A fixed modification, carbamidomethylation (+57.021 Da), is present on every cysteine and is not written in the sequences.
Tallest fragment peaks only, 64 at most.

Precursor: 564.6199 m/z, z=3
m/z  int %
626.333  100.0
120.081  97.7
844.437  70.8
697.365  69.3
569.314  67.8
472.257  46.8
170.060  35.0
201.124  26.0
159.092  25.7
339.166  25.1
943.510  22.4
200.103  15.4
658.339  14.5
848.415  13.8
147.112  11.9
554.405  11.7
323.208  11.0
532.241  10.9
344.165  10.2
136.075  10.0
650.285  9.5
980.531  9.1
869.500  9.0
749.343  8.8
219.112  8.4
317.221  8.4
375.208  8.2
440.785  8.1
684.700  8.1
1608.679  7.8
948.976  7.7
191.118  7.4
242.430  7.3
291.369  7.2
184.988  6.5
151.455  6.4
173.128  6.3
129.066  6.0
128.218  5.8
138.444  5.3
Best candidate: AQAYDTVVFAGPPPMK
ID confidence: 0.99
Modifications: none; Calculated mass: 1690.8389 Da; Error: -0.6 ppm; Bond coverage: 10 of 15; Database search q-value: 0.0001
Interpreted peaks: 120.08 (immonium F); 129.07 (internal-AG); 136.08 (immonium Y); 147.11 (y1); 173.13 (internal-TV-CO); 191.12 (internal-FA-CO); 200.10 (b2); 201.12 (internal-TV); 219.11 (internal-FA); 375.21 (y3); 472.26 (y4); 569.31 (y5); 626.33 (y6); 650.29 (b6); 697.37 (y7); 749.34 (b7); 844.44 (y8); 848.42 (b8); 943.51 (y9)

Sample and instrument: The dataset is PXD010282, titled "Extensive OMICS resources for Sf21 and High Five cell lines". The study's record names Spodoptera frugiperda and Trichoplusia ni. Conditions of this sample: strain: High Five; material: cells; extract: tryptic peptides, high pH reversed-phase prefractionated; method: MaxQuant Andromeda peak list, HCD FTMS. The peptides come from proteins digested with trypsin. Fragments with a clear isotope pattern were recalculated as singly charged ions.